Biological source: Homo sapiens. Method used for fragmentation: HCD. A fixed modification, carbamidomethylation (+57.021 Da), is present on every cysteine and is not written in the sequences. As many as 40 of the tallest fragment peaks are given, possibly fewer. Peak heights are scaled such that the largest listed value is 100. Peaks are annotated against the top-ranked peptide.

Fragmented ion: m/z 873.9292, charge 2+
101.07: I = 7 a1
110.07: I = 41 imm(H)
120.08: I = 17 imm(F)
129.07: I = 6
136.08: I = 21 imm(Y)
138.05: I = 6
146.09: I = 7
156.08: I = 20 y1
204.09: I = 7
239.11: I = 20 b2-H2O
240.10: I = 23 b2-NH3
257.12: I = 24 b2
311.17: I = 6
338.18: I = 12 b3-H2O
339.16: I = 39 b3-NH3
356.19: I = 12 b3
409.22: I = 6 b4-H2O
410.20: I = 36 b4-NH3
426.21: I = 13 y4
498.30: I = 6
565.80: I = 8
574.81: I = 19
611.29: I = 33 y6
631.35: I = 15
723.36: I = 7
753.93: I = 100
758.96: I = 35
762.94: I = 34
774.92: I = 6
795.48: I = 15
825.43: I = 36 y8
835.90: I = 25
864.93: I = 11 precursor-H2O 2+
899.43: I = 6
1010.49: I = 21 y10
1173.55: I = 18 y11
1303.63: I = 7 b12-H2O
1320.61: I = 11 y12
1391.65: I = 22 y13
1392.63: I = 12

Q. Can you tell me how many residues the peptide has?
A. 16 amino acid residues.

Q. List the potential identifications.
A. QQVAFYGQTLGQAQAH (prob. 0.99)

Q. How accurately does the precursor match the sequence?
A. Compared with the calculated m/z (873.9315), the error amounts to -2.7 ppm.

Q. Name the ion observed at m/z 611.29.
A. That's y6 at m/z 611.29, in other words the last 6 residues (GQAQAH), charge 1+.

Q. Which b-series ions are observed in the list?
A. b2 and b3.

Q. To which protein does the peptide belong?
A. Far upstream element-binding protein 3 (FUBP3, Q96I24), residues 553 to 568.